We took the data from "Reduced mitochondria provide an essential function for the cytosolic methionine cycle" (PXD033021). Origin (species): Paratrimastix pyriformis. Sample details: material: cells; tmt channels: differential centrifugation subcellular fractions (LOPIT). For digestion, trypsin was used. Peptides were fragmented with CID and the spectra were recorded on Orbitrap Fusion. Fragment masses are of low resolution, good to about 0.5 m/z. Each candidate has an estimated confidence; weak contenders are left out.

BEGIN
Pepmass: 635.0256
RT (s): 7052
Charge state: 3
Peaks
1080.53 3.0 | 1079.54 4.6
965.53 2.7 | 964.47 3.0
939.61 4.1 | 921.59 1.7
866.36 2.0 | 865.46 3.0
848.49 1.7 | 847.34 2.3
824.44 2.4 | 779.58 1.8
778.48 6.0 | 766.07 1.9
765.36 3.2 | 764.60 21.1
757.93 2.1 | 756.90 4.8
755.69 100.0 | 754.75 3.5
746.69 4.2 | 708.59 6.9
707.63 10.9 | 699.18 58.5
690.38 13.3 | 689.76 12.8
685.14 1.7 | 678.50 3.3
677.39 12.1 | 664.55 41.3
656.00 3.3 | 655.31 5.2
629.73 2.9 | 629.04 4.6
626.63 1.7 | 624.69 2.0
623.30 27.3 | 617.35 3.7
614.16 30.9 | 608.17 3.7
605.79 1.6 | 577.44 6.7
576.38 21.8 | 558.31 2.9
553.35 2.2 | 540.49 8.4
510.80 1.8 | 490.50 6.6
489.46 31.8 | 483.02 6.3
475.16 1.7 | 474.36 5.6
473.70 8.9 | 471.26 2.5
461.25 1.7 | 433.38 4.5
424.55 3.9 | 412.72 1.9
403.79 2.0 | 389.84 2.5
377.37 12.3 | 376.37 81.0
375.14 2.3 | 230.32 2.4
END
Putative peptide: (tmt)-SYQVASVDFTSLK(tmt)
Conf.: firm, 99%
Other possibilities: none
Mods: a TMT 6/10/11-plex tag on the N-terminus and a TMT 6/10/11-plex tag on K13 | Elemental formula: C81[13C]8H141N17[15N]2O26 | Theoretical neutral mass: 1902.0504 Da | Mass error: +2.4 ppm | Intensity explained: 79% | Bond coverage: 9 of 12 | Residues the ladder does not order: S1-V4
Matched peaks: 376.37 [y1] | 489.46 [y2] | 576.38 [y3] | 677.39 [y4] | 824.44 [y5] | 939.61 [y6] | 707.63 [b4] | 778.48 [b5] | 865.46 [b6] | 433.38 [b6^2] | 964.47 [b7] | 483.02 [b7^2] | 1079.54 [b8] | 540.49 [b8^2] | 614.16 [b9^2] | 664.55 [b10^2] | 764.60 [b12^2] | 690.38 [b4-NH3] | 473.70 [b7-H2O^2] | 699.18 [b11-H2O^2] | 755.69 [b12-H2O^2] | 377.37 [y1+i] | 490.50 [y2+i] | 577.44 [y3+i] | 678.50 [y4+i] | 779.58 [b5+i] | 866.36 [b6+i] | 1080.53 [b8+i]